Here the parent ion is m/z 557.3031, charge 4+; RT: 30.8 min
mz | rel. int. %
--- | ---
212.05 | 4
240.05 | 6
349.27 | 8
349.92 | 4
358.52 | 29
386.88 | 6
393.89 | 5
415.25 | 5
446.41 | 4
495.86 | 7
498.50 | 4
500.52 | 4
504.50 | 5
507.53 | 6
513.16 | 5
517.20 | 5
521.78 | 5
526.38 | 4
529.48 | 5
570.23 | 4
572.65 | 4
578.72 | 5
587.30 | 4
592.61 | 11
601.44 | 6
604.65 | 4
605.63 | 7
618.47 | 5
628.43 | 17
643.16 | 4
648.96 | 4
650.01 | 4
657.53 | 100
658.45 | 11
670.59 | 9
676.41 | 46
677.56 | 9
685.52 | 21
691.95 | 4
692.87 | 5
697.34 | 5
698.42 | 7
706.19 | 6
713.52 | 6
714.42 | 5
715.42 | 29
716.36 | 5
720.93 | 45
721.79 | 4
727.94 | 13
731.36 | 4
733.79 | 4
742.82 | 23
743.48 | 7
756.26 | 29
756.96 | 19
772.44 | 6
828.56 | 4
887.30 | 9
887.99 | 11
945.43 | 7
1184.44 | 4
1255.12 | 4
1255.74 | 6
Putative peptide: unassigned
Neutral mass: 2225.183 Da

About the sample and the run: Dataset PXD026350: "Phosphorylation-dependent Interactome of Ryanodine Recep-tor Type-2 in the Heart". The sample was obtained from Mus musculus. Sample conditions: material: heart ventricle lysate. Proteolysis: trypsin. Precursors were fragmented using CID; instrument: LTQ Orbitrap Discovery. Fragment tolerance: 0.5 m/z.